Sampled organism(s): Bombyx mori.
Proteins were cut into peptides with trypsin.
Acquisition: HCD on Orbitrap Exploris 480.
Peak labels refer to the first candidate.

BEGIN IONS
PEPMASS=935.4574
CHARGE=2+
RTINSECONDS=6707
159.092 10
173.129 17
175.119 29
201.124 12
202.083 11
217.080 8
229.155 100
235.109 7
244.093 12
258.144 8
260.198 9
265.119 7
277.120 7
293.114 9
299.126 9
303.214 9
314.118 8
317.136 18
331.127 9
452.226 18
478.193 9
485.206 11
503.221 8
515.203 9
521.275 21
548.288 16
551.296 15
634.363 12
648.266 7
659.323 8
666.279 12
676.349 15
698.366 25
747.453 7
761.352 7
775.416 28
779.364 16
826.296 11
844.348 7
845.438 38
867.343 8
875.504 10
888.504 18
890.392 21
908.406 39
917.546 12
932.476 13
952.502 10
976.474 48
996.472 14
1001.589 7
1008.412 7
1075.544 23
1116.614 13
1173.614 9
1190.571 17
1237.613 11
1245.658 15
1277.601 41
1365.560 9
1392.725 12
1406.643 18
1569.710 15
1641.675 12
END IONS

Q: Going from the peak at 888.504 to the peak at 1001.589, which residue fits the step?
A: A residue mass of 113.084, that of leucine or isoleucine (L/I), matches the observed gap of 113.085.

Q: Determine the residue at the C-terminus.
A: Lysine (K)

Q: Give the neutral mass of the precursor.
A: M = (m/z − 1.00728) × 2 = 1868.900 Da.

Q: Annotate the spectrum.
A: b2 at 235.109 | y2-NH3 at 258.144 | b4 at 478.193 | y4 at 548.288 | y5-NH3 at 659.323 | y5 at 676.349 | y6 at 775.416 | y7 at 888.504 | y8 at 1001.589 | y9 at 1116.614 | y10 at 1245.658 | y11 at 1392.725

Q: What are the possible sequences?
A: FSNEFEDLIVQC(+57.02)LQK
Certainty: 99%
Not ruled out: -

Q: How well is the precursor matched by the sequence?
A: The theoretical value, m/z 935.4562, yields a relative error of +1.3 ppm.

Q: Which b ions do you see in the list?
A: b2 and b4.

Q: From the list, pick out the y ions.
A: y4, y5, y6, y7, y8, y9, y10 and y11.

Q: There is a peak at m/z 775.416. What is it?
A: You are looking at y6 at m/z 775.416, which corresponds to the last 6 residues (VQCLQK), charge 1+.